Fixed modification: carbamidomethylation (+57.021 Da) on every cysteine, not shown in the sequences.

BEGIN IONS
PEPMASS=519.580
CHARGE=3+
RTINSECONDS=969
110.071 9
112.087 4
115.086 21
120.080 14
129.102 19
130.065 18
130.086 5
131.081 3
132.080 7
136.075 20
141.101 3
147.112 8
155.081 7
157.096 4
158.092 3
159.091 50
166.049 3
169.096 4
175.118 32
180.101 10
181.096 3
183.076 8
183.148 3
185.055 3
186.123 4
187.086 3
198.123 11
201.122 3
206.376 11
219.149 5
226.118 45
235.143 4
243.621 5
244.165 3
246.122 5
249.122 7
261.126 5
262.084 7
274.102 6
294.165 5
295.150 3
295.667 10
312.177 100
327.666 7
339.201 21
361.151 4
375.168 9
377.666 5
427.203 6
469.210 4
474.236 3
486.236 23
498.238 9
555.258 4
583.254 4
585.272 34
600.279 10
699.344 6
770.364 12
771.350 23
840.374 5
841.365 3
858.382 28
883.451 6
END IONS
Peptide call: [+26.0157]-AQIM[+15.9949]NVSWSADHR (0.90)
Calculated monoisotopic mass: 1555.7202 Da
Bond coverage: 11 of 12
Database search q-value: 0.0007
Protein match: Lipoamide acyltransferase component of branched-chain alpha-keto acid dehydrogenase complex, mitochondrial (Dbt, P53395)
Position in protein: 441-453
Fragment assignments:
ion	m/z
immonium H	110.071
immonium R-NH3	112.087
y1-NH3	158.092
immonium W	159.091
y1	175.118
a2	198.123
b2	226.118
int IM[+15.9949]	261.126
int M[+15.9949]N	262.084
int SAD	274.102
y2-H2O	294.165
y2-NH3	295.150
y2	312.177
b3	339.201
int M[+15.9949]NV	361.151
int IM[+15.9949]N	375.168
y6-NH3^2	377.666
y3	427.203
b4-NH3	469.210
int IM[+15.9949]NV	474.236
b4	486.236
y4	498.238
b5-NH3	583.254
y5	585.272
b5	600.279
b6	699.344
y6	771.350
y7-H2O	840.374
y7	858.382

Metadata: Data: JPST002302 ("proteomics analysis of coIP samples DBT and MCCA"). In terms of species, the sample is from Mus musculus. The digest was prepared with trypsin. Mass spectrometer Q Exactive, fragmentation HCD.